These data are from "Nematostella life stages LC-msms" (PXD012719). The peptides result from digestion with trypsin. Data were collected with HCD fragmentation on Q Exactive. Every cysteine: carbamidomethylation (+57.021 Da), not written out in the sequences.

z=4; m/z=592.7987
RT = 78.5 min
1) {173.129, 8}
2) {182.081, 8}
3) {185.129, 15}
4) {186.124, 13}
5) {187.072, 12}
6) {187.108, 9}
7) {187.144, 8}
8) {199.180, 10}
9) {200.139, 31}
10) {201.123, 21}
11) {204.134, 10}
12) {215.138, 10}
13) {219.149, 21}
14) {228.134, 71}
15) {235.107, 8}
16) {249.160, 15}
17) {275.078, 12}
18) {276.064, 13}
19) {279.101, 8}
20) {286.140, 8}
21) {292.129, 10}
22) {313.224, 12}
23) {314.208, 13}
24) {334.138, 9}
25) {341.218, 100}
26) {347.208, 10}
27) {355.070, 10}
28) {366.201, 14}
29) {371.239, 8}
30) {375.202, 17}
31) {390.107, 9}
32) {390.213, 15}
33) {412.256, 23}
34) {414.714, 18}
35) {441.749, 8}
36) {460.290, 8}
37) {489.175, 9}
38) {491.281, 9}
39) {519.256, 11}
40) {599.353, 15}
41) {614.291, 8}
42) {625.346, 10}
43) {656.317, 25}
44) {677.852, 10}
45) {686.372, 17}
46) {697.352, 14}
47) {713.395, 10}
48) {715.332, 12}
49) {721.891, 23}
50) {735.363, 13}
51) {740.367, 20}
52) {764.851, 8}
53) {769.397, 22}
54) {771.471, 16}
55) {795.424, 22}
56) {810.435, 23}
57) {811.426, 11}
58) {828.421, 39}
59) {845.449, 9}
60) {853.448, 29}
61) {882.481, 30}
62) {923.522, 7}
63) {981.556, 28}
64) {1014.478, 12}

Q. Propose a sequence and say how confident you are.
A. LTRVENDADCNVVLLHEWGK
Probability correct: 99%

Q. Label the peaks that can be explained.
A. {"204.134": "y2 +GK", "390.213": "y3 +W", "519.256": "y4 +E", "656.317": "y5 +H", "769.397": "y6 +L", "882.481": "y7 +L", "441.749": "y7^2", "981.556": "y8 +V", "491.281": "y8^2", "677.852": "y11^2 +CNV", "735.363": "y12^2 +D", "215.138": "b2 +LT", "371.239": "b3 +R", "186.124": "b3^2", "599.353": "b5 +VE", "713.395": "b6 +N", "828.421": "b7 +D", "414.714": "b7^2", "1014.478": "b9 +AD", "187.108": "y2-NH3", "187.144": "a2", "390.107": "internal-DCN", "489.175": "internal-DCNV"}

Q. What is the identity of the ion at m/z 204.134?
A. The peak at m/z 204.134 comes from y2, that is, the last 2 residues (GK), charge 1+.

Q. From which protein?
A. Uncharacterized protein (NEMVEDRAFT_v1g205348, A7S1H5), residues 201 to 220.

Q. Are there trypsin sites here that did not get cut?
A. Missed after R3; count 1.